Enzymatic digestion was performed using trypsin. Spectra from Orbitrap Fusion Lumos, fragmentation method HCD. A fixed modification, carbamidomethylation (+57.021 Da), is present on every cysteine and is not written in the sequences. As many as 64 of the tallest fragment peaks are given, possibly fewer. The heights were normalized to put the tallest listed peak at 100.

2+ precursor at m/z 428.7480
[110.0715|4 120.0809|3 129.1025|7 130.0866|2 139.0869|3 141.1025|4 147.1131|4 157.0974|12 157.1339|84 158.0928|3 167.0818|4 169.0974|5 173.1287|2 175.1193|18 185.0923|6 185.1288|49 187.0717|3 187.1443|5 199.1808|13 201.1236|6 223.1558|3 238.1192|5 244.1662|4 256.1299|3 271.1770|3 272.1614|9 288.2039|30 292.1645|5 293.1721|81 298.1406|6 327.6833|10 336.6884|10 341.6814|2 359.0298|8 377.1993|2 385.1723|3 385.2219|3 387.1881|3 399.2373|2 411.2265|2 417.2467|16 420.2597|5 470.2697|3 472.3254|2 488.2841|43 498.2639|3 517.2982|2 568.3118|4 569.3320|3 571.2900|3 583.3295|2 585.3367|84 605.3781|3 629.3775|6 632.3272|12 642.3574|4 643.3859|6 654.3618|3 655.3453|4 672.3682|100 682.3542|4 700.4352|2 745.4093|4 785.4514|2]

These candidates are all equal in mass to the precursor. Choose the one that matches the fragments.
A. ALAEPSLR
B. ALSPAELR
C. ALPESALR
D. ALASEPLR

Answer: B

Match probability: 99%
Assigned peaks: {"internal-PA-CO": 141.1025, "internal-SP-CO": 157.0974, "a2": 157.1339, "y1-NH3": 158.0928, "internal-SP-H2O": 167.0818, "internal-PA": 169.0974, "internal-LS-CO": 173.1287, "y1": 175.1193, "internal-SP": 185.0923, "b2": 185.1288, "internal-LS": 201.1236, "internal-SPA-H2O": 238.1192, "a3": 244.1662, "internal-SPA": 256.1299, "y2-NH3": 271.1770, "b3": 272.1614, "y2": 288.2039, "y5²⁺": 293.1721, "internal-PAE": 298.1406, "y6-H2O²⁺": 327.6833, "y6²⁺": 336.6884, "internal-SPAE": 385.1723, "y3-H2O": 399.2373, "internal-PAEL": 411.2265, "y3": 417.2467, "y4-H2O": 470.2697, "y4": 488.2841, "y5-NH3": 568.3118, "y5": 585.3367, "y6-H2O": 654.3618, "y6-NH3": 655.3453, "y6": 672.3682, "y7": 785.4514}